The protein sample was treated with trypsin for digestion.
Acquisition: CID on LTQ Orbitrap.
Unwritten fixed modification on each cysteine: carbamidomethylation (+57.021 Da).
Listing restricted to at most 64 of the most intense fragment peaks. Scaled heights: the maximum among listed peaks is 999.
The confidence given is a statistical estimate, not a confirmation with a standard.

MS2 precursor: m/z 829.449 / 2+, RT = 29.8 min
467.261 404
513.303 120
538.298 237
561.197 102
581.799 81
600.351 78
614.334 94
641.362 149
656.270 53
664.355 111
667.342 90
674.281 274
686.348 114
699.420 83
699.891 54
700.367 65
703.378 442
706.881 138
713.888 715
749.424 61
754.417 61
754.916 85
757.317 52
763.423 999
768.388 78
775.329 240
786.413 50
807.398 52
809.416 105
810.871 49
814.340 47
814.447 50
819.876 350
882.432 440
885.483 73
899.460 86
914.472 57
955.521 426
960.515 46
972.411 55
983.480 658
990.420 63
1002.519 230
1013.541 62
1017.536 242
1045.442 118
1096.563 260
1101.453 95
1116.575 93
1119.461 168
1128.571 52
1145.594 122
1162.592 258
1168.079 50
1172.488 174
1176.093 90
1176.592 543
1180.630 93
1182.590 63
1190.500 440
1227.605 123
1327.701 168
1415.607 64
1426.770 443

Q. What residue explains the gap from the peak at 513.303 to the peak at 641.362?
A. The residue matching the gap of 128.059 is glutamine (Q), residue mass 128.059.

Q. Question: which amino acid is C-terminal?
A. Asparagine, written N.

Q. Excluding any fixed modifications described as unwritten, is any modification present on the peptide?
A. Modifications to report: none.

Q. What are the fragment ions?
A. b6 513.303 | b7 641.362 | b13²⁺ 664.355 | y6-NH3 686.348 | y6 703.378 | b14²⁺ 713.888 | b15-H2O²⁺ 754.417 | b15-NH3²⁺ 754.916 | b15²⁺ 763.423 | b9-H2O 809.416 | y7-NH3 814.447 | b10 955.521 | y8 960.515 | y9 1017.536 | y10-NH3 1128.571 | y10 1145.594 | b12 1180.630 | b13 1327.701 | b14 1426.770

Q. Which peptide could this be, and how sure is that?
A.
1) AAISAVQGEKPQFVVN [high]